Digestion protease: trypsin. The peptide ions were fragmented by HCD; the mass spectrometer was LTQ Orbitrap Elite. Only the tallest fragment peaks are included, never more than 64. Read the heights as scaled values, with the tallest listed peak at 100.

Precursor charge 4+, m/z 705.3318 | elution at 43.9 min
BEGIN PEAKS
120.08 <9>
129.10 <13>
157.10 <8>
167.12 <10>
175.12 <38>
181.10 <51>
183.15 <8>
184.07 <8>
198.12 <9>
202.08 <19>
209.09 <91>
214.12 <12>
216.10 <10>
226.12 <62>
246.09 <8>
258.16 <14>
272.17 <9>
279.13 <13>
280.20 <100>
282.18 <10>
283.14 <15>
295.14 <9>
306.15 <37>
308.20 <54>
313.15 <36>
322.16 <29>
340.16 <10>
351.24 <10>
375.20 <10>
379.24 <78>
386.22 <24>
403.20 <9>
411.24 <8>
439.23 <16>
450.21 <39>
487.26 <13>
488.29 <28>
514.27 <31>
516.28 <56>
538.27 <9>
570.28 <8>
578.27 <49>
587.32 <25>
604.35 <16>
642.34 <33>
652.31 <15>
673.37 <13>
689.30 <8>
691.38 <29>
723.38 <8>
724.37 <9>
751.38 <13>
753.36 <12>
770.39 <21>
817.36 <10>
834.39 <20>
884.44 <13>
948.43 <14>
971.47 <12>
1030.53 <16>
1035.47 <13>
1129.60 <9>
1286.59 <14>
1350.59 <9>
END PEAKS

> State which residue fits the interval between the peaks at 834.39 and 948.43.
Taking the difference yields 114.04, in agreement with asparagine (N), residue mass 114.04.

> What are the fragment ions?
175.12: y1, 322.16: y2, 450.21: y3, 578.27: y4, 834.39: y6, 948.43: y7, 1035.47: y8, 1350.59: y12, 209.09: b2, 306.15: b3, 403.20: b4, 516.28: b5, 587.32: b6, 258.16: y2-CH4SO, 386.22: y3-CH4SO, 514.27: y4-CH4SO, 642.34: y5-CH4SO, 689.30: y5-NH3, 770.39: y6-CH4SO, 817.36: y6-NH3, 884.44: y7-CH4SO, 971.47: y8-CH4SO, 1286.59: y12-CH4SO, 181.10: a2, 375.20: a4, 488.29: a5, 184.07: internal GGS-H2O, 202.08: internal GGS, 214.12: internal GGV, 246.09: internal MGG, 282.18: internal PLA, 283.14: internal PQG, 295.14: internal PQS-H2O, 308.20: internal PPL, 313.15: internal PQS, 340.16: internal PQGG, 379.24: internal PPLA, 439.23: internal PQGGV, 538.27: internal PQSPQ, 604.35: internal PPLAPQ

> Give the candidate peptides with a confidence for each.
1. [Gln->pyro-Glu]-QPPPLAPQSPQGGVMGGSNSNQQQQM[Oxidation]R | 99%

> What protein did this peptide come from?
Transcriptional coactivator YAP1 (YAP1, P46937), residues 281 to 307.

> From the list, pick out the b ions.
b2, b3, b4, b5 and b6.

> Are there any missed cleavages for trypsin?
Zero.

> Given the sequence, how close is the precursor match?
The error is +2.1 ppm relative to the theoretical m/z of 705.3303.